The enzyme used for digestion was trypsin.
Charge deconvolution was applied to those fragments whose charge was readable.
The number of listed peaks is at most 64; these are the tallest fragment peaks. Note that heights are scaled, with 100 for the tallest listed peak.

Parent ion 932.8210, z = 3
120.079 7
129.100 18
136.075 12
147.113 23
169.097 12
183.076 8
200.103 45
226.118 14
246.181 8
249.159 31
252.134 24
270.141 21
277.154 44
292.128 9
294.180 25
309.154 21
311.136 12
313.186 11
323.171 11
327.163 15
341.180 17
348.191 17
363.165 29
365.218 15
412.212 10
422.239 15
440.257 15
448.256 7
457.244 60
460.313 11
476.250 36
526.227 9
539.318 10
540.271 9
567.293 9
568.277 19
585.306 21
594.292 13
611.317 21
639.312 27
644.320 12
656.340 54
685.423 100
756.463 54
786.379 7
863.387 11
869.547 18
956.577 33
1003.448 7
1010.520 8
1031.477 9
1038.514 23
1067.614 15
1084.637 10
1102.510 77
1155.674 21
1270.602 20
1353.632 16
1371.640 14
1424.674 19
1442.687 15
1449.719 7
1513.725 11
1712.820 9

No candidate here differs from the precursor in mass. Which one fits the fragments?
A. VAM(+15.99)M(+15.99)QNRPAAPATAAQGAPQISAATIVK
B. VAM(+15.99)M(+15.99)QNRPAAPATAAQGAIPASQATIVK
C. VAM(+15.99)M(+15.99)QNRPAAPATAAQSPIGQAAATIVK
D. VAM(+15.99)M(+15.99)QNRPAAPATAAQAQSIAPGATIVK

D. How many b and y ions does each candidate match? 11 for A, 11 for B, 11 for C and 17 for D.

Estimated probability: 0.99
Interpreted peaks:
147.113  y1 +K
246.181  y2 +V
460.313  y4 +TI
685.423  y7 +PGA
756.463  y8 +A
869.547  y9 +I
956.577  y10 +S
1084.637  y11 +Q
1155.674  y12 +A
863.387  b7
1031.477  b9 +PA
1102.510  b10 +A
1270.602  b12 +PA
1371.640  b13 +T
1442.687  b14 +A
1513.725  b15 +A
1712.820  b17 +QA
1067.614  y11-NH3
1038.514  b10-CH4SO
1353.632  b13-H2O
1424.674  b14-H2O
1449.719  b15-CH4SO
226.118  internal-APG
341.180  internal-APAT
539.318  internal-PGATIV